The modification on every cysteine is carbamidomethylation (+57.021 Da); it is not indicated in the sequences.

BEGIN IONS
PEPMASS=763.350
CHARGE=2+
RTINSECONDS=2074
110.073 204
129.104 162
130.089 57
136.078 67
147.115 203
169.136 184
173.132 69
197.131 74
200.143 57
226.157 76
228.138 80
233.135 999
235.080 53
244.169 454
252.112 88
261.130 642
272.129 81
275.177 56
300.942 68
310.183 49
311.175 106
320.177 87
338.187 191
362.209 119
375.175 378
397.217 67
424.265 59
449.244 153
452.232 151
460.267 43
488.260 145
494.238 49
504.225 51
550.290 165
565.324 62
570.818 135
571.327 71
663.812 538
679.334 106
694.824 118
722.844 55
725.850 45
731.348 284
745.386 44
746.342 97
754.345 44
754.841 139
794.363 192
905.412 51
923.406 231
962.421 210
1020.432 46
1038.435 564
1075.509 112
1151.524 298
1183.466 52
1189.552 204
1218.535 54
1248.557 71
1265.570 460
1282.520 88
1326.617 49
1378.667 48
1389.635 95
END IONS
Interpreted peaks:
ion	m/z
y1-H2O+	129.104
y1-NH3+	130.089
y1+	147.115
b2-CH4SO+	197.131
internal LN-CO	200.143
internal LN	228.138
a2+	233.135
b2+	261.130
y2+	275.177
b3-CH4SO+	311.175
y3+	362.209
b3+	375.175
y4+	449.244
a4+	460.267
b4+	488.260
y5+	550.290
y6+	679.334
p-CH4SO++	731.348
p-H2O++	754.345
p-NH3++	754.841
y7+	794.363
y8+	923.406
y9-H2O+	1020.432
y9+	1038.435
y10+	1151.524
y11+	1265.570
Peptide candidates: {"M(ox)LNLDEDETSSQK": 0.99}
Calculated mass: 1524.6614 Da
Order not shown by the fragments: M1-L2
Apparently also in the isolation window: SIHNISEGYESYK (2+, m/z 763.87): y2+ 310.183, b3+ 338.187, b4+ 452.232, y6+ 746.342, y8+ 962.421, y9+ 1075.509, y10+ 1189.552, y11+ 1326.617

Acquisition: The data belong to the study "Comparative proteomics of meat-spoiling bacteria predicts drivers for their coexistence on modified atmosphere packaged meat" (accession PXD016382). Recorded for this sample: material: bacterial cells; medium: meat simulation medium; time: exponential growth phase. enzyme=trypsin. Spectra were acquired by HCD fragmentation; the instrument was Q Exactive HF-X.